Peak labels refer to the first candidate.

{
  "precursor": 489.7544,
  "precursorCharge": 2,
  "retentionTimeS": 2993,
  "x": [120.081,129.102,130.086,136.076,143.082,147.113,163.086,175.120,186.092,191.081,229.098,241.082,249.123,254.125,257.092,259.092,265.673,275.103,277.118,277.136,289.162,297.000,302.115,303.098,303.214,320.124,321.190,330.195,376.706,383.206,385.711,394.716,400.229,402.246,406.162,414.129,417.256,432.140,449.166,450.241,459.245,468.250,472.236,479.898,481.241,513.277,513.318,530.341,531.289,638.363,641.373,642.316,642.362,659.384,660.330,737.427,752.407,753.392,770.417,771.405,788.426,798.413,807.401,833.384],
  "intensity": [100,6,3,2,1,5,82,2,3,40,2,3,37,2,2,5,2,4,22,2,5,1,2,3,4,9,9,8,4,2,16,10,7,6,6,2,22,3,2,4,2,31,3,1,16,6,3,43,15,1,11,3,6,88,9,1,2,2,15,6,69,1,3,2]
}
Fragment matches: imm(F) (120.081); y1-H2O (129.102); y1-NH3 (130.086); y1 (147.113); a1 (163.086); b1 (191.081); int(EE-H2O) (241.082); int(EE) (259.092); y4++ (265.673); b2-H2O (302.115); y2 (303.214); b2 (320.124); y5-H2O++ (321.190); y5++ (330.195); y6-H2O++ (385.711); y6++ (394.716); y3-NH3 (400.229); y3 (417.256); b3 (449.166); precursor-NH3++ (481.241); int(ELNR) (513.277); y4-NH3 (513.318); y4 (530.341); y5-H2O (641.373); y5-NH3 (642.362); y5 (659.384); y6-H2O (770.417); y6-NH3 (771.405); y6 (788.426)
Top candidate: [Carbamyl]-FEELNRK
Certainty: moderate, 75%
Not ruled out: none

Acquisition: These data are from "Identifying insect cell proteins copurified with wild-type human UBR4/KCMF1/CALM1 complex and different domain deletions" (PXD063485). Organism of origin: Trichoplusia ni. Complexes overexpressed in High Five cells, purified by HisTrap and size-exclusion chromatography; in-solution urea denaturation, DTT/IAA, digestion with trypsin, LysC or AspN (semi-specific N-terminal search); Orbitrap Exploris 480. Digestion protease: trypsin. The peptide ions were fragmented by HCD; the mass spectrometer was Orbitrap Exploris 480.